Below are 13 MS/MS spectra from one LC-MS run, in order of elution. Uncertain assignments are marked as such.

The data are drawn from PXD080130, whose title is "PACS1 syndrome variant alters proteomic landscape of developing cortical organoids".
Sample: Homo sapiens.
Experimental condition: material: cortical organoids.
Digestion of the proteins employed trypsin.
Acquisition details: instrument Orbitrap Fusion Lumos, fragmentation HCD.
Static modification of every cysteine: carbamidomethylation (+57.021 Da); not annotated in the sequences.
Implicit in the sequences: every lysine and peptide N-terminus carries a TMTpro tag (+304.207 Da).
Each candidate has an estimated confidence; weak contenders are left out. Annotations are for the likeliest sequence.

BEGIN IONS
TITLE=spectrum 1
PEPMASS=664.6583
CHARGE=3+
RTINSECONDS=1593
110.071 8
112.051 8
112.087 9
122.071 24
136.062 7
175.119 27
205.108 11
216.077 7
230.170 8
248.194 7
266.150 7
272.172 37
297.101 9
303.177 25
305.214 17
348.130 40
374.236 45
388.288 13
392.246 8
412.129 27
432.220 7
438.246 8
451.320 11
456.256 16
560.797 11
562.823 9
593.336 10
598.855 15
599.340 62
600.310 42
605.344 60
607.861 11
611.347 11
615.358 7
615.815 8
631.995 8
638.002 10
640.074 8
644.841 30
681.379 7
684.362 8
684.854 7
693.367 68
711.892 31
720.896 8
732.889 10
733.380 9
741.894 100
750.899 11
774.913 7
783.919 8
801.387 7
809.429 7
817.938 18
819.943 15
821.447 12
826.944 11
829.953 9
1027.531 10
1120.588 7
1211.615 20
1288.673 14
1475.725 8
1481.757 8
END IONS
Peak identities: 175.119 = y1, 303.177 = y2, 432.220 = y3, 600.310 = y5, 711.892 = y10-H3PO4²⁺, 631.995 = parent-H3PO4³⁺, 110.071 = imm H, 112.087 = imm R-NH3, 305.214 = tag ion
Interpretation: S(ph)PHSKS(ph)PAEQR
Confidence: leaning
Also possible: S(ph)PHS(ph)KSPAEQR [doubtful]
The site of the modification is ambiguous.

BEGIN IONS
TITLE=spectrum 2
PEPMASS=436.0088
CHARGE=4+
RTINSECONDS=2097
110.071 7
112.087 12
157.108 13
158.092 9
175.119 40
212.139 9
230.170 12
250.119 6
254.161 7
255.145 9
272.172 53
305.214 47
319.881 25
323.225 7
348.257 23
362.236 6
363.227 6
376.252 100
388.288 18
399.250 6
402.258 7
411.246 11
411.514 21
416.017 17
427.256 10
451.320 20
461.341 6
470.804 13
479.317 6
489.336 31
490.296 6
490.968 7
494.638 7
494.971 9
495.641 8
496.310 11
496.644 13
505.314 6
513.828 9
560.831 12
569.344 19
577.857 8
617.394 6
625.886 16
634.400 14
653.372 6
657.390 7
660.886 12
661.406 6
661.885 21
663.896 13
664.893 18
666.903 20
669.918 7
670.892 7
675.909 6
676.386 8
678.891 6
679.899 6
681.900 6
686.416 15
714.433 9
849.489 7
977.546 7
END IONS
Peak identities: 175.119 = y1, 272.172 = y2, 479.317 = y5²⁺, 319.881 = y5³⁺, 376.252 = b1, 489.336 = b2, 617.394 = b3, 157.108 = y1-H2O, 158.092 = y1-NH3, 254.161 = y2-H2O, 255.145 = y2-NH3, 411.246 = y3-NH3, 470.804 = y5-NH3²⁺, 513.828 = y6-H3PO4²⁺, 577.857 = y7-H3PO4²⁺, 634.400 = y8-H3PO4²⁺, 686.416 = b4-H3PO4, 348.257 = a1, 461.341 = a2, 411.514 = parent-H3PO4⁴⁺, 112.087 = imm R-NH3, 305.214 = tag ion
Interpretation: ALQS(ph)PKRPR
Confidence: confident

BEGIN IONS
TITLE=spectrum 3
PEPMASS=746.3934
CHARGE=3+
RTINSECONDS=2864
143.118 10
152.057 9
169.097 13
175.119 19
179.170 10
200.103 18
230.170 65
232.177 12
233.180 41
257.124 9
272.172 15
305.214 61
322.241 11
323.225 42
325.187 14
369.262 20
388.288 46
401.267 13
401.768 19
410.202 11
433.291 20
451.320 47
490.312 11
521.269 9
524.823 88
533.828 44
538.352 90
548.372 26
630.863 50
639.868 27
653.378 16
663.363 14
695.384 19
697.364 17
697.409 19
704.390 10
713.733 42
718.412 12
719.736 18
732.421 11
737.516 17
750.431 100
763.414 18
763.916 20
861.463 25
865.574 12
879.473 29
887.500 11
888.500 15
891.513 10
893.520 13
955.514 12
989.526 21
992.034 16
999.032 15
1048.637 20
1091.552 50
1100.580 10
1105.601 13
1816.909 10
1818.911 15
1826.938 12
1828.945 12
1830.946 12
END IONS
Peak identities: 451.320 = y1, 538.352 = y2, 653.378 = y3, 750.431 = y4, 879.473 = y5, 1091.552 = y7, 737.516 = b1, 369.262 = b1²⁺, 865.574 = b2, 433.291 = b2²⁺, 490.312 = b4²⁺, 732.421 = y4-H2O, 861.463 = y5-H2O, 1048.637 = b5-H3PO4, 524.823 = b5-H3PO4²⁺, 630.863 = b7-H3PO4²⁺, 695.384 = b8-H3PO4²⁺, 713.733 = parent-H3PO4³⁺, 305.214 = tag ion
Interpretation: KQGGS(ph)PDEPDSK
Confidence: confident

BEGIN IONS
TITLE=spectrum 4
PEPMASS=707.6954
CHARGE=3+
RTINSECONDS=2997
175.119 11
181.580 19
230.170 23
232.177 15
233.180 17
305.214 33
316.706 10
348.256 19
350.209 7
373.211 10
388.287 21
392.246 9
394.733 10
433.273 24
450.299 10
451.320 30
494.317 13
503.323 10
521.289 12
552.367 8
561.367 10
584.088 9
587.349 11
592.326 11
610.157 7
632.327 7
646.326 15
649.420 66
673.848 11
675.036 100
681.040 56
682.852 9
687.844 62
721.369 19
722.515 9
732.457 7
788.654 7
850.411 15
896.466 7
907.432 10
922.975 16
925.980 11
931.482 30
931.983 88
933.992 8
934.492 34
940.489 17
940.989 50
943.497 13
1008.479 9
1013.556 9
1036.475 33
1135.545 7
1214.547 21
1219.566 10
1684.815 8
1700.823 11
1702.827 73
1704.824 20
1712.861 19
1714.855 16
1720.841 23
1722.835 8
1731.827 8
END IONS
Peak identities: 451.320 = y1, 552.367 = y2, 649.420 = y3, 392.246 = b1, 521.289 = b2, 592.326 = b3, 721.369 = b4, 850.411 = b5, 907.432 = b6, 1036.475 = b7, 1135.545 = b8, 646.326 = b9²⁺, 732.457 = y4-H3PO4, 494.317 = y6-H3PO4²⁺, 587.349 = y8-H3PO4²⁺, 687.844 = b10-H3PO4²⁺, 1008.479 = a7, 675.036 = parent-H3PO4³⁺, 305.214 = tag ion
Interpretation: SEAEEGEVRT(ph)PTK
Confidence: confident

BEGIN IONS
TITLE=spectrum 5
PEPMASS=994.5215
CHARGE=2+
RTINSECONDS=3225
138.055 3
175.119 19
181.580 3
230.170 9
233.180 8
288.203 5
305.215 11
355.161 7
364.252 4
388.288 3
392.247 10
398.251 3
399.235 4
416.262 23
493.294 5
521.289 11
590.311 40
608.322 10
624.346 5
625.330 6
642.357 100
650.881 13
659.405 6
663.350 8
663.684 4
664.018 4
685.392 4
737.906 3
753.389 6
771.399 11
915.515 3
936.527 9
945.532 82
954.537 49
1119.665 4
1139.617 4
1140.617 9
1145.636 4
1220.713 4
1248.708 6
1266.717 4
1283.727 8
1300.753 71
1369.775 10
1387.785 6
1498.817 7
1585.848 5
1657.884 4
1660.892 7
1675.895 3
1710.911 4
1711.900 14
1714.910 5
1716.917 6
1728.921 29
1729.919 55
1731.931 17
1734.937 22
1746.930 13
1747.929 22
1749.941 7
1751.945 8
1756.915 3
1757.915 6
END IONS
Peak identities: 175.119 = y1, 288.203 = y2, 416.262 = y3, 642.357 = y5, 771.399 = y6, 1300.753 = y8, 650.881 = y8²⁺, 392.247 = b1, 521.289 = b2, 398.251 = y3-H2O, 399.235 = y3-NH3, 624.346 = y5-H2O, 625.330 = y5-NH3, 753.389 = y6-H2O, 1283.727 = y8-NH3, 1369.775 = y9-H3PO4, 685.392 = y9-H3PO4²⁺, 1498.817 = y10-H3PO4, 590.311 = b3-H3PO4, 1119.665 = b5-H3PO4, 1248.708 = b6-H3PO4, 737.906 = b8-H3PO4²⁺, 364.252 = a1, 493.294 = a2, 945.532 = parent-H3PO4²⁺, 355.161 = internal PEQ, 659.405 = internal PKE, 305.215 = tag ion
Interpretation: SES(ph)PKEPEQLR
Confidence: confident

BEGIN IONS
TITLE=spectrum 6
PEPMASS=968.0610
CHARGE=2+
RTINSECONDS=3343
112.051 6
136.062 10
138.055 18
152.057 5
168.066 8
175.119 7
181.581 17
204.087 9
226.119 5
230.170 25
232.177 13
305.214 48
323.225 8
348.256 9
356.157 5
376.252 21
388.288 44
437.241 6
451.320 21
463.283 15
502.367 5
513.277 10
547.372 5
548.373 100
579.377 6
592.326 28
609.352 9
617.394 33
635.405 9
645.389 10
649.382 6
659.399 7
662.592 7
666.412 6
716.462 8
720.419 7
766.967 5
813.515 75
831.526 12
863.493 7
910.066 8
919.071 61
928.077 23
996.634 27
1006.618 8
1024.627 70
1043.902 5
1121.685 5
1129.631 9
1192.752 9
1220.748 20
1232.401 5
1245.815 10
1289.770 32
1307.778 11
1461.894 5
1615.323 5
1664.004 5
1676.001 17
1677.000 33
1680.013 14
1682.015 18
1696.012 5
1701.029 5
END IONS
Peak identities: 451.320 = y1, 548.373 = y2, 376.252 = b1, 463.283 = b2, 592.326 = b3, 1024.627 = b4, 1121.685 = b5, 1220.748 = b6, 617.394 = y3-H3PO4, 716.462 = y4-H3PO4, 813.515 = y5-H3PO4, 1245.815 = y6-H3PO4, 1461.894 = y8-H3PO4, 1006.618 = b4-H2O, 1289.770 = b7-H3PO4, 645.389 = b7-H3PO4²⁺, 348.256 = a1, 996.634 = a4, 1192.752 = a6, 919.071 = parent-H3PO4²⁺, 649.382 = internal SEK, 305.214 = tag ion
Interpretation: ASEKPVS(ph)PK
Confidence: confident

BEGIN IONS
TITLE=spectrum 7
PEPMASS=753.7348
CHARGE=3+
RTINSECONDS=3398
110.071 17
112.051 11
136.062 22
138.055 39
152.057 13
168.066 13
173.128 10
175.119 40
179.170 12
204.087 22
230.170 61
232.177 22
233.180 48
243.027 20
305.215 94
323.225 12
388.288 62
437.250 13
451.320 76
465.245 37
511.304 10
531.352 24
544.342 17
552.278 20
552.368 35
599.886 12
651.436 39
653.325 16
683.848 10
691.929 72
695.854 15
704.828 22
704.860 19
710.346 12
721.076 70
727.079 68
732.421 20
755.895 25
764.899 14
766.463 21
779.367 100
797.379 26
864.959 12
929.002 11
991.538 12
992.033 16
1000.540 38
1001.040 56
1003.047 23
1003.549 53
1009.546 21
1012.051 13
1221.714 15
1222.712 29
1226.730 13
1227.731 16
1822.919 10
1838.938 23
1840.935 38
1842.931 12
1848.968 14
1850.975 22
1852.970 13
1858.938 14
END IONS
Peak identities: 451.320 = y1, 552.368 = y2, 651.436 = y3, 766.463 = y4, 599.886 = y5²⁺, 691.929 = y7²⁺, 465.245 = b1, 552.278 = b2, 653.325 = b3, 710.346 = b4, 779.367 = b5-H3PO4, 755.895 = b9-H3PO4²⁺, 437.250 = a1, 721.076 = parent-H3PO4³⁺, 732.421 = internal PSKD, 305.215 = tag ion
Interpretation: CSTGS(ph)PSKDVTK
Confidence: fairly confident

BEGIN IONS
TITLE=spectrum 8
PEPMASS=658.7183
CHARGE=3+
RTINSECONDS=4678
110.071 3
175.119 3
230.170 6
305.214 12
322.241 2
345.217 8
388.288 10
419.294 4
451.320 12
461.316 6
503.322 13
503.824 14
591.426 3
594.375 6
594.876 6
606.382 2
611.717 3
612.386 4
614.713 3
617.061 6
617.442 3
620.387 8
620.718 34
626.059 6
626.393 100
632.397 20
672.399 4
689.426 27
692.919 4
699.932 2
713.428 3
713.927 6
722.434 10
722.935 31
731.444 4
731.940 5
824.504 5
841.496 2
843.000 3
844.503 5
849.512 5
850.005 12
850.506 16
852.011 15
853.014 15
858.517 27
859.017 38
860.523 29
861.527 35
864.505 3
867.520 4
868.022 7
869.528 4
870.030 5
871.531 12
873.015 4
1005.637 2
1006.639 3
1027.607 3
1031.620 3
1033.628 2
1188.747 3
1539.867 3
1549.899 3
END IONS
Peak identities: 451.320 = y1, 1005.637 = y6, 503.322 = y6²⁺, 461.316 = b1, 689.426 = b3, 345.217 = b3²⁺, 594.375 = y8-H3PO4²⁺, 672.399 = b3-NH3, 871.531 = b5-H3PO4, 713.428 = b10-H3PO4²⁺, 626.059 = parent-H3PO4³⁺, 305.214 = tag ion, 503.824 = y6²⁺ 13C, 594.876 = y8-H3PO4²⁺ 13C
Interpretation: RIDIS(ph)PSTLRK
Confidence: fairly confident

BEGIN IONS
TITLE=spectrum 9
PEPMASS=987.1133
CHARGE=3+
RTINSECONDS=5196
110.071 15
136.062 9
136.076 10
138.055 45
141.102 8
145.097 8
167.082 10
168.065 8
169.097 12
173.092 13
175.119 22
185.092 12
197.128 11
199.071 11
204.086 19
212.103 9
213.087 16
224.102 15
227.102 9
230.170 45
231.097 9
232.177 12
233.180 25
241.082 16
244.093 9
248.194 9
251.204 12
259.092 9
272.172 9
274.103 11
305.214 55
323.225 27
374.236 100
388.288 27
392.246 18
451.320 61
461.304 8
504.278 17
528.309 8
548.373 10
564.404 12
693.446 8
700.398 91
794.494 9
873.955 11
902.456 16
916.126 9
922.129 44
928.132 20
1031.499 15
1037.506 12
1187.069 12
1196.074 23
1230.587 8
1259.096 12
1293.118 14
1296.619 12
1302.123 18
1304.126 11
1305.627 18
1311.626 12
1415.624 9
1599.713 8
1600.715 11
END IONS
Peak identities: 451.320 = y1, 564.404 = y2, 693.446 = y3, 794.494 = y4, 1037.506 = y15-NH3²⁺, 528.309 = b3-H3PO4, 136.076 = imm Y, 305.214 = tag ion
Interpretation: S(ph)PGY(ph)ESESSRYESQNTELK
Confidence: doubtful
Also possible: S(ph)PGYES(ph)ESSRYESQNTELK [doubtful]; S(ph)PGYESESSRY(ph)ESQNTELK [doubtful]; S(ph)PGYESES(ph)SRYESQNTELK [doubtful]
The site of the modification is ambiguous.

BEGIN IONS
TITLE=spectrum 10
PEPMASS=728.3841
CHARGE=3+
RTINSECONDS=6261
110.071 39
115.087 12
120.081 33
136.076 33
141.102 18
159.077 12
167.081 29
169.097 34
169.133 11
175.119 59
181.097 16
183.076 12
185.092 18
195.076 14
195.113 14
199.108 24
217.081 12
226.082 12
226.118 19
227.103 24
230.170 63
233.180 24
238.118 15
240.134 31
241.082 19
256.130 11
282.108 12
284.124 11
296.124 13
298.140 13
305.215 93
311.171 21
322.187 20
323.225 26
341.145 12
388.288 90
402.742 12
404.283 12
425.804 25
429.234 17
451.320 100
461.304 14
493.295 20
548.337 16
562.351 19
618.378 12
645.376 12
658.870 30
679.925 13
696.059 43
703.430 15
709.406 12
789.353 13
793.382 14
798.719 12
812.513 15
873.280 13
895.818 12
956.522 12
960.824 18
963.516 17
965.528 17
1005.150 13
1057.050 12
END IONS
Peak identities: 175.119 = y1, 645.376 = y5, 429.234 = y7²⁺, 493.295 = b2, 703.430 = b4, 562.351 = a3, 305.215 = tag ion
Interpretation: STPLTLEIS(ph)PDNSLRR
Confidence: fairly confident

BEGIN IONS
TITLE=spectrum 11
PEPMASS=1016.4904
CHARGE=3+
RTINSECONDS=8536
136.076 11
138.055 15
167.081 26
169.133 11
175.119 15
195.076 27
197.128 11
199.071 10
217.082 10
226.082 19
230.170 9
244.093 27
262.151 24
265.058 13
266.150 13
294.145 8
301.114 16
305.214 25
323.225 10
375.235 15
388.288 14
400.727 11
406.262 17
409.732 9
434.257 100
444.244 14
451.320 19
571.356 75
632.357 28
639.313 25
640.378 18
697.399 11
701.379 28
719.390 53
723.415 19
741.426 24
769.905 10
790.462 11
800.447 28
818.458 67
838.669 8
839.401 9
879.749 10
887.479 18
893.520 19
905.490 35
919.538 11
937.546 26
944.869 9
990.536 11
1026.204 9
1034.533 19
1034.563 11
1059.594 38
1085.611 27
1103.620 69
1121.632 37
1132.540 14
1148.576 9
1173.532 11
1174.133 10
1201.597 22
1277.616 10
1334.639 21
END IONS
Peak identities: 175.119 = y1, 262.151 = y2, 375.235 = y3, 571.356 = y5, 839.401 = y7, 434.257 = b1, 632.357 = b3, 719.390 = b4, 818.458 = b5, 905.490 = b6, 1034.533 = b7, 1148.576 = b8, 1277.616 = b9, 1334.639 = b10, 640.378 = y6-H3PO4, 741.426 = y7-H3PO4, 937.546 = y9-H3PO4, 1121.632 = y11-H3PO4, 1201.597 = y11-H2O, 701.379 = b4-H2O, 800.447 = b5-H2O, 887.479 = b6-H2O, 406.262 = a1, 790.462 = a5, 169.133 = internal PV-CO, 197.128 = internal PV, 199.071 = internal SE-H2O, 217.082 = internal SE, 226.082 = internal EN-H2O, 244.093 = internal EN, 265.058 = internal S(ph)P, 301.114 = internal NEG, 305.214 = tag ion
Interpretation: EPTSVSENEGIS(ph)TIPSPVTS(ph)PVLSR
Confidence: tentative
Also possible: EPTSVSENEGIST(ph)IPSPVTS(ph)PVLSR [doubtful]; EPTSVSENEGISTIPS(ph)PVTS(ph)PVLSR [doubtful]
The site of the modification is ambiguous.

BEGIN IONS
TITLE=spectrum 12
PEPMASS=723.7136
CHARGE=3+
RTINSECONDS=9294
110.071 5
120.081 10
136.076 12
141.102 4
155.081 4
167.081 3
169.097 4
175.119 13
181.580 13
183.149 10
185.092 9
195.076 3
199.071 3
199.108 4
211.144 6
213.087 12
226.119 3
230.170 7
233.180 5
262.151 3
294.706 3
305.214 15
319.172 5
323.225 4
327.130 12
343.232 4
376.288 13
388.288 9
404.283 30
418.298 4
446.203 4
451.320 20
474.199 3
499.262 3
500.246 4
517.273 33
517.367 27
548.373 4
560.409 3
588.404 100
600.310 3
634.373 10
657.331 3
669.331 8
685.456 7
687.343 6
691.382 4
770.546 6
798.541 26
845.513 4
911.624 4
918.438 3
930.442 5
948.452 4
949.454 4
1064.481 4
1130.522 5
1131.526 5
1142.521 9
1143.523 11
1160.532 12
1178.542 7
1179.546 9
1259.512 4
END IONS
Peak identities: 175.119 = y1, 262.151 = y2, 319.172 = y3, 517.273 = y5, 404.283 = b1, 517.367 = b2, 588.404 = b3, 685.456 = b4, 798.541 = b5, 911.624 = b6, 499.262 = y5-H2O, 500.246 = y5-NH3, 600.310 = y6-H3PO4, 687.343 = y7-H3PO4, 948.452 = y9-H3PO4, 1160.532 = y11-H3PO4, 376.288 = a1, 560.409 = a3, 770.546 = a5, 141.102 = internal AP-CO, 169.097 = internal AP, 183.149 = internal PI-CO, 185.092 = internal PD-CO, 199.108 = internal PT, 211.144 = internal PI, 213.087 = internal PD, 327.130 = internal PDN, 474.199 = internal PDNF, 120.081 = imm F, 305.214 = tag ion, 949.454 = y9-H3PO4 13C
Interpretation: VLAPILPDNFST(ph)PTGSR
Confidence: fairly confident
Also possible: VLAPILPDNFS(ph)TPTGSR [doubtful]
The site of the modification is ambiguous.

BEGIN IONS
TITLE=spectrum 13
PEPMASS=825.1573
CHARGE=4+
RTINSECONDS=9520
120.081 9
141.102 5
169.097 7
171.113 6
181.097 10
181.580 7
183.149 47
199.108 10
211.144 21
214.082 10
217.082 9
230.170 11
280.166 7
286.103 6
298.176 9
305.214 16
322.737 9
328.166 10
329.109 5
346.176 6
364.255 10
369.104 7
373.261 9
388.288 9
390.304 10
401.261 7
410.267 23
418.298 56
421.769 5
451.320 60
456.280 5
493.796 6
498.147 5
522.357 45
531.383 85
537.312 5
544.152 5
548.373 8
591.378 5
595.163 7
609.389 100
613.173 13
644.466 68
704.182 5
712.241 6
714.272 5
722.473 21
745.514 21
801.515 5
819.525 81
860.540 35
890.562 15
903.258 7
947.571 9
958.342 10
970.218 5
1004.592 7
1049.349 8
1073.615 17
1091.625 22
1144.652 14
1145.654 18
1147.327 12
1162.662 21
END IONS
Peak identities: 451.320 = y1, 522.357 = y2, 609.389 = y3, 722.473 = y4, 819.525 = y5, 410.267 = y5²⁺, 890.562 = y6, 418.298 = b1, 531.383 = b2, 644.466 = b3, 745.514 = b4, 860.540 = b5, 947.571 = b6, 1004.592 = b7, 1091.625 = b8, 1162.662 = b9, 591.378 = y3-H2O, 801.515 = y5-H2O, 401.261 = y5-H2O²⁺, 1073.615 = b8-H2O, 1144.652 = b9-H2O, 390.304 = a1, 141.102 = internal AP-CO, 169.097 = internal AP, 171.113 = internal VA, 181.097 = internal PT-H2O, 183.149 = internal PL-CO, 199.108 = internal PT, 211.144 = internal PL, 217.082 = internal TD, 280.166 = internal PLS-H2O, 298.176 = internal PLS, 328.166 = internal PTF-H2O, 346.176 = internal PTF, 120.081 = imm F, 305.214 = tag ion, 1145.654 = b9-H2O 13C
Interpretation: LILTDSGSAPTFCS(ph)DDEDVAPLSAK
Confidence: tentative
Also possible: LILTDSGSAPT(ph)FCSDDEDVAPLSAK [tentative]
The site of the modification is ambiguous.